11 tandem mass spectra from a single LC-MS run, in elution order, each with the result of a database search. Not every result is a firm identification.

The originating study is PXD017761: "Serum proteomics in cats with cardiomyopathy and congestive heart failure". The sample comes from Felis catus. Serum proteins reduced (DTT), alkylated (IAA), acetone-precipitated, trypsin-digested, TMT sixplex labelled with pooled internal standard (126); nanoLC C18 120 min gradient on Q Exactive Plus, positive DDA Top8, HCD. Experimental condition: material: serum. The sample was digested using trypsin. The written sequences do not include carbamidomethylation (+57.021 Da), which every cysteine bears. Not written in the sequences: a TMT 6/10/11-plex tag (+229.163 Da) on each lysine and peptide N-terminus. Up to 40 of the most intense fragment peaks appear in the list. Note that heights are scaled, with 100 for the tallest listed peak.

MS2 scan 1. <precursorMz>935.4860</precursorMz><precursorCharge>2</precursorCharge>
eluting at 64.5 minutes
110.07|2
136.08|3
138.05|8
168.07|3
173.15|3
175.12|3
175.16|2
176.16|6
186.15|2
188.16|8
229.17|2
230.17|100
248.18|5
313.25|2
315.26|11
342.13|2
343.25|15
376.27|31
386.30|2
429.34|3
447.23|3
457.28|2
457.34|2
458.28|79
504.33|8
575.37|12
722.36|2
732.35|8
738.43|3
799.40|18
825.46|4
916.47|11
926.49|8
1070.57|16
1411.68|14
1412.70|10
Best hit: no confident match

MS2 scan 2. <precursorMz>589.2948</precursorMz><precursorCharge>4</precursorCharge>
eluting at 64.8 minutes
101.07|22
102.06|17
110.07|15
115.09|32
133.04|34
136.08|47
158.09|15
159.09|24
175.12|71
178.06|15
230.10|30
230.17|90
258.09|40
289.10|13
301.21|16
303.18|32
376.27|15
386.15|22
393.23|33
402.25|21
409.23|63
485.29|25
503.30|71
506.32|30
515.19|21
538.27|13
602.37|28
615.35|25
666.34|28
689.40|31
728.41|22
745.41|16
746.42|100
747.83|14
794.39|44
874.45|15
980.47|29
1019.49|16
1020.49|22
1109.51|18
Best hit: none found

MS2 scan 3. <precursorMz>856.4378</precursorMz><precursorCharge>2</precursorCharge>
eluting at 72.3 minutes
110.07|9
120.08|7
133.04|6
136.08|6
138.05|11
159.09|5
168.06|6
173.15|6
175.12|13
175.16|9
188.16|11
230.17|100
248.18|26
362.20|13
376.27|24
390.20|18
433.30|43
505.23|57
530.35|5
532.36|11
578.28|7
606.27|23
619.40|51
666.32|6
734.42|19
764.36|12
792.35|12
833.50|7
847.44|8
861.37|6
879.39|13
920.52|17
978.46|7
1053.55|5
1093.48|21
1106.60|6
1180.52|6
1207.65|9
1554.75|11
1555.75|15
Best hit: no confident match

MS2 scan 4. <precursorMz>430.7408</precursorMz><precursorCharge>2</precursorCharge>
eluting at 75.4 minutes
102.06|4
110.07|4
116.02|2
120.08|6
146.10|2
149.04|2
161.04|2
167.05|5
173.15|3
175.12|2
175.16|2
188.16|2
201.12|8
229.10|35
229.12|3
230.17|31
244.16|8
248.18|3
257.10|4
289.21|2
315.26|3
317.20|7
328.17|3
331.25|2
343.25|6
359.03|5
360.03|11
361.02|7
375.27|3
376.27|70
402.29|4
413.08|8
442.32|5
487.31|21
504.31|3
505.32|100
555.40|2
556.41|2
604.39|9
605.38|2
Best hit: no peptide assigned

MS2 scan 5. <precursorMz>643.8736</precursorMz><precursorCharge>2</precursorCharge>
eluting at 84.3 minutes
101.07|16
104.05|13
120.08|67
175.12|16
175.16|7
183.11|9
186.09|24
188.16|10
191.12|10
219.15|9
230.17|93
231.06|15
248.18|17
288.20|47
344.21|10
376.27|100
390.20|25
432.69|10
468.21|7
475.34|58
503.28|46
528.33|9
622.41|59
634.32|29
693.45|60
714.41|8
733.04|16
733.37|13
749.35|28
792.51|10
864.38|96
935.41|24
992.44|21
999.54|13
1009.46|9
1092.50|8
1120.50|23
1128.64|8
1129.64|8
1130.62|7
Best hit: unassigned

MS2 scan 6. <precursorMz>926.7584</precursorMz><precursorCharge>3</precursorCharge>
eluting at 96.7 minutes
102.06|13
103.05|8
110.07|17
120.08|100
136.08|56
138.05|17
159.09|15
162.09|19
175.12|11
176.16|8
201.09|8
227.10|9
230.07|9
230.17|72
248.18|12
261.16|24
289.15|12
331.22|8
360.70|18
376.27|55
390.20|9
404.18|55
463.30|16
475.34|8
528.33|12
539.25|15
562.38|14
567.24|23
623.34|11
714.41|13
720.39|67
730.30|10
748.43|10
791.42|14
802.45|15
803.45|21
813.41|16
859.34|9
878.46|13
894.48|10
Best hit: unidentified

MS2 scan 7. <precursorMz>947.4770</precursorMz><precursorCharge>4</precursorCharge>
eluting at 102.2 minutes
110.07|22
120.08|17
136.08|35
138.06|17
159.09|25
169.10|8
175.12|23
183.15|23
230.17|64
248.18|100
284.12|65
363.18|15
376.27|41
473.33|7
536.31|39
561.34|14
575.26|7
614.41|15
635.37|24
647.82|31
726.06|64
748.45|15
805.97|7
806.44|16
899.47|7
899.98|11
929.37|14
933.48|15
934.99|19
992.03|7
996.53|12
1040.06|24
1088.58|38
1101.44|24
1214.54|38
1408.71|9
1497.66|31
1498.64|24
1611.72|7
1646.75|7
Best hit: no confident match

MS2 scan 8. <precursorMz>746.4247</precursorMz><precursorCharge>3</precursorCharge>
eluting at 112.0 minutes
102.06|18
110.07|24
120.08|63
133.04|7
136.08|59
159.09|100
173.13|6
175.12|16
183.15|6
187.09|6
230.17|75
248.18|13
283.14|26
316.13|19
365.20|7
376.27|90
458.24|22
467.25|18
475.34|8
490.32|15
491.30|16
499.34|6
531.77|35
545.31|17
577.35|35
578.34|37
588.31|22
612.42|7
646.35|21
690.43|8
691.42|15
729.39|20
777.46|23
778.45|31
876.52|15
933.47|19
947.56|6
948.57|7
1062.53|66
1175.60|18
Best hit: no reliable match
Some peaks fit a peptide that may have been co-isolated: DSITTWEILAVSLSDK [z=3] - 376.27 [y1]; 491.30 [y2]; 545.31 [b3]; 578.34 [y3]; 691.42 [y4]; 778.45 [y5]; 1062.53 [b7]

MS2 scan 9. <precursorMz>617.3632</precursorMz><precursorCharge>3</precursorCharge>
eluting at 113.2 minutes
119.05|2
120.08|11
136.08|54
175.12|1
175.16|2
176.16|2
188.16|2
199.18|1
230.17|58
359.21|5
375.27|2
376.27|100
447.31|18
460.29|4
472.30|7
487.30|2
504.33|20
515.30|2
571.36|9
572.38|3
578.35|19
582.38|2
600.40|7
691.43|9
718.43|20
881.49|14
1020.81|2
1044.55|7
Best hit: no reliable match

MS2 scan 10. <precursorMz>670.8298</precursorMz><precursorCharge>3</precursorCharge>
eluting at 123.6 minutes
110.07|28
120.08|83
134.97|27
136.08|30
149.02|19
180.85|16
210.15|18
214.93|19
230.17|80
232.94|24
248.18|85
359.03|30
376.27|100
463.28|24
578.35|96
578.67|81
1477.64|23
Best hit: none found

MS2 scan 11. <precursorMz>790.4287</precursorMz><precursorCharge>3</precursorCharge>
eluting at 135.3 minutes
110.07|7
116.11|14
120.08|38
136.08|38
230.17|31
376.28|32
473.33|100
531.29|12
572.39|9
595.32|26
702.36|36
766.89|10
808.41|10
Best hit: no peptide assigned